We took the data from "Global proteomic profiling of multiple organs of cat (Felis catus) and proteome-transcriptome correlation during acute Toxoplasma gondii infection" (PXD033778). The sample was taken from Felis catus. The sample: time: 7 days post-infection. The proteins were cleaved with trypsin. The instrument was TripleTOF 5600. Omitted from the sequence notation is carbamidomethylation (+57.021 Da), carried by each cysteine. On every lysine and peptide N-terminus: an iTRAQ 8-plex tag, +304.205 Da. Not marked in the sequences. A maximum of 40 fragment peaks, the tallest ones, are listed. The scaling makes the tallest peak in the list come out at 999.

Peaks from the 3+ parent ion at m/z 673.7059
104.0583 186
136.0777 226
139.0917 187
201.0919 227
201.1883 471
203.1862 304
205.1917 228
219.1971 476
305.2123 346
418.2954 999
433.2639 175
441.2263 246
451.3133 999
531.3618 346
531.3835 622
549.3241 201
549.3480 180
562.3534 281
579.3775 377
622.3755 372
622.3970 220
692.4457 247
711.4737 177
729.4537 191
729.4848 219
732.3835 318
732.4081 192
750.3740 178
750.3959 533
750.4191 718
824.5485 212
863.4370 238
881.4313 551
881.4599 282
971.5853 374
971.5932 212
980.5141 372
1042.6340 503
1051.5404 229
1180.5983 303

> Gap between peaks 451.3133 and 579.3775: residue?
The gap is 128.0642, which matches glutamine (Q), residue mass 128.0586.

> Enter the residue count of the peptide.
Its length is 12 residues.

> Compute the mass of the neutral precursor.
Multiplying (m/z − 1.00728) by 3 gives a neutral mass of 2018.096 Da.

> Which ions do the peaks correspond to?
451.3133  y1 +K
579.3775  y2 +Q
418.2954  b1 +L
549.3480  b2 +M
750.4191  b4 +NS
881.4599  b5 +M
980.5141  b6 +V
1051.5404  b7 +A
1180.5983  b8 +E
562.3534  y2-NH3
732.4081  b4-H2O
863.4370  b5-H2O
305.2123  whole tag

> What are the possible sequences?
LMNSMVAEFLQK
Match probability: 0.99
Runners-up: none found